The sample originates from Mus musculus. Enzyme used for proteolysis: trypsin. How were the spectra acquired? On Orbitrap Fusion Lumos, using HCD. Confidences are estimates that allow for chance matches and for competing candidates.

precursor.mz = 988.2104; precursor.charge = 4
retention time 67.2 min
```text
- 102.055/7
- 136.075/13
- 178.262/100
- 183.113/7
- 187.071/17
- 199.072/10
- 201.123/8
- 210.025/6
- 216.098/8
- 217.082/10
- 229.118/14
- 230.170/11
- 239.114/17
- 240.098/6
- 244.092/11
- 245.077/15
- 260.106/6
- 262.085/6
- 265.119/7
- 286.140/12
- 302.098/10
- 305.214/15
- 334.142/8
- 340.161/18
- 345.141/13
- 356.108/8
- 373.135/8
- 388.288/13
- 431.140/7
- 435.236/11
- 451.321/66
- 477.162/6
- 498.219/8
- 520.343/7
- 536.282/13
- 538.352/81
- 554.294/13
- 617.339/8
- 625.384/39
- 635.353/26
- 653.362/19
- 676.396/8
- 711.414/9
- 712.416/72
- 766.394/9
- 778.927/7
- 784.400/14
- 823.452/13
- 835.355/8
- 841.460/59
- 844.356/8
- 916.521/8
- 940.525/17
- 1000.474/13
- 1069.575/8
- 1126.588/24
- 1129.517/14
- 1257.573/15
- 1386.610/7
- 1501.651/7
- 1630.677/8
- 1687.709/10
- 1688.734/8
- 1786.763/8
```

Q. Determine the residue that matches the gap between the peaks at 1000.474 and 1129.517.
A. A difference of 129.043 is observed; it matches glutamate (E), residue mass 129.043.

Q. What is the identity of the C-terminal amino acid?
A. K, that is, lysine.

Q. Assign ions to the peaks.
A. 451.321 = y1 +K[TMTpro], 538.352 = y2 +S, 625.384 = y3 +S, 712.416 = y4 +S, 841.460 = y5 +E, 940.525 = y6 +V, 1069.575 = y7 +E, 1126.588 = y8 +G, 239.114 = b2 +TH, 340.161 = b3 +T, 554.294 = b5 +LT, 653.362 = b6 +V, 784.400 = b7 +M, 1000.474 = b9 +TD, 1129.517 = b10 +E, 1257.573 = b11 +Q, 1386.610 = b12 +E, 1501.651 = b13 +D, 1630.677 = b14 +E, 1687.709 = b15 +G, 844.356 = b15(2+), 1786.763 = b16 +V, 520.343 = y2-18, 823.452 = y5-18, 435.236 = b4-18, 536.282 = b5-18, 635.353 = b6-18, 766.394 = b7-18, 835.355 = b15-18(2+), 183.113 = TV-18 internal, 187.071 = EG internal, 199.072 = TD-18 internal, 201.123 = TV internal, 216.098 = TN internal, 217.082 = TD internal, 229.118 = EV internal, 244.092 = NE internal, 245.077 = DE internal, 260.106 = C[Carbamidomethyl]V internal, 262.085 = TC[Carbamidomethyl] internal, 265.119 = YT internal, 286.140 = EGV internal, 302.098 = DEG internal, 345.141 = TNE internal, 373.135 = DEQ internal, 431.140 = EDEG internal, 477.162 = MTDE internal, 102.055 = imm(E), 136.075 = imm(Y), 305.214 = whole tag

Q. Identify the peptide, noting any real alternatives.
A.
#1 THTLTVMTDEQEDEGVYTC[Carbamidomethyl]VATNEVGEVESSSK[TMTpro]	99%

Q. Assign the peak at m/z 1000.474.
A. m/z 1000.474 is identified as b9, representing the first 9 residues (THTLTVMTD), charge 1+.